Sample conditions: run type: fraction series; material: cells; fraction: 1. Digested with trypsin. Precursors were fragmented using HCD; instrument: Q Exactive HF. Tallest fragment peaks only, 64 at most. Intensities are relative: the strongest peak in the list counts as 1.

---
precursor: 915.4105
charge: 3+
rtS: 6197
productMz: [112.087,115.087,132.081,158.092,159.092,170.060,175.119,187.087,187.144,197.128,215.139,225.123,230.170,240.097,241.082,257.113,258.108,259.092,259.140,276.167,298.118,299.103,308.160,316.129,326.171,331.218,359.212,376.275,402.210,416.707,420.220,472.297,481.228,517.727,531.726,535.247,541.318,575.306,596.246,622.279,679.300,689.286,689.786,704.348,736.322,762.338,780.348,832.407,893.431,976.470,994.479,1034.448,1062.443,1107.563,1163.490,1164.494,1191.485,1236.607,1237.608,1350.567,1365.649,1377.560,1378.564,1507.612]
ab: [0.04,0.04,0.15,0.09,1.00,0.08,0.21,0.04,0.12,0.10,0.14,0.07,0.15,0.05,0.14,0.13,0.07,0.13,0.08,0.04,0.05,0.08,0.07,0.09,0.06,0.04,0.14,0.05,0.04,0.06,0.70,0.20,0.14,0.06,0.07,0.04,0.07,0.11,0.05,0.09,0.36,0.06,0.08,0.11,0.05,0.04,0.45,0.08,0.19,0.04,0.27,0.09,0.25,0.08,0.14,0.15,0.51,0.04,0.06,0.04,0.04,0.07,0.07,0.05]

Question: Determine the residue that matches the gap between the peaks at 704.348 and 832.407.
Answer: The interval measures 128.059 and matches glutamine (Q), residue mass 128.059.

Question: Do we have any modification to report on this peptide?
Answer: Yes, report a TMT 6/10/11-plex tag on the N-terminus.

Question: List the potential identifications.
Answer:
- (+229.16)-ELCEQECEWEEITITGSDGSTR - 99%

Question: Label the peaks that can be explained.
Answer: {"y1": 175.119, "y2": 276.167, "y4": 420.220, "y5": 535.247, "y6": 622.279, "y7": 679.300, "y8": 780.348, "y9": 893.431, "y10": 994.479, "y11": 1107.563, "y12": 1236.607, "y13": 1365.649, "b1": 359.212, "b2": 472.297, "b3": 575.306, "b4": 704.348, "b5": 832.407, "y1-17": 158.092, "y2-17": 259.140, "y4-18": 402.210, "y8-18": 762.338, "y10-18": 976.470, "a1": 331.218, "internal IT-28": 187.144, "internal IT-18": 197.128, "internal IT": 215.139, "internal EQ-18": 240.097, "internal EE-18": 241.082, "internal EQ": 258.108, "internal EE": 259.092, "internal EW-18": 298.118, "internal EW": 316.129, "R-17 immonium": 112.087, "W immonium": 159.092, "tag ion": 230.170, "y12 M+1": 1237.608}

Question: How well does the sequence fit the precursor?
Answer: The expected m/z is 915.4125, making the error -2.2 ppm.